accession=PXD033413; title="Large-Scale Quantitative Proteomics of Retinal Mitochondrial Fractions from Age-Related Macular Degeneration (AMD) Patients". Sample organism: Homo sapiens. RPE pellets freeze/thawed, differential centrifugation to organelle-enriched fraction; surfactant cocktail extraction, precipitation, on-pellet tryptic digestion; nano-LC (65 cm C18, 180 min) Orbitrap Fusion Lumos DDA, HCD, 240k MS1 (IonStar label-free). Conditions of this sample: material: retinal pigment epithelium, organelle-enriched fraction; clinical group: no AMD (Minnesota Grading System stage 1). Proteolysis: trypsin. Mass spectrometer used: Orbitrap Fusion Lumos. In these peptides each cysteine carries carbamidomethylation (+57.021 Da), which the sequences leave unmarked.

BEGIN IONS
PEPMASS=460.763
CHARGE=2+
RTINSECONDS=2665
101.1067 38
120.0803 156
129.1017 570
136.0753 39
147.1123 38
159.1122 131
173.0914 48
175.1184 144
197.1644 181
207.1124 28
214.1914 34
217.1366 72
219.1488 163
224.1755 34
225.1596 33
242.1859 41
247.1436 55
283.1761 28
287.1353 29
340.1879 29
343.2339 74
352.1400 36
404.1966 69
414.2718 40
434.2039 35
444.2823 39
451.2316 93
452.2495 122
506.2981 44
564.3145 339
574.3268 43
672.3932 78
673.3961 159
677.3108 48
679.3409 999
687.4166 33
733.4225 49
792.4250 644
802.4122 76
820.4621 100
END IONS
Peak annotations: 175.1184 = y1 +R; 451.2316 = y3 +FE; 564.3145 = y4 +L; 679.3409 = y5 +D; 792.4250 = y6 +I; 242.1859 = b2 +KI; 287.1353 = y2-17; 434.2039 = y3-17; 224.1755 = b2-18; 225.1596 = b2-17; 340.1879 = b3-17; 101.1067 = a1; 214.1914 = a2; 452.2495 = parent-17(2+); 120.0803 = immonium F
Peptide call: KIDLFER
Assignment confidence: near certain
PTMs: none
Formula: C42H69N11O12
Calculated mass: 919.5127 Da
Intensity explained: 55%
Cleavages seen: 5 of 6
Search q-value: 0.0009
Protein's organism: Homo sapiens
Order not shown by the fragments: F5-E6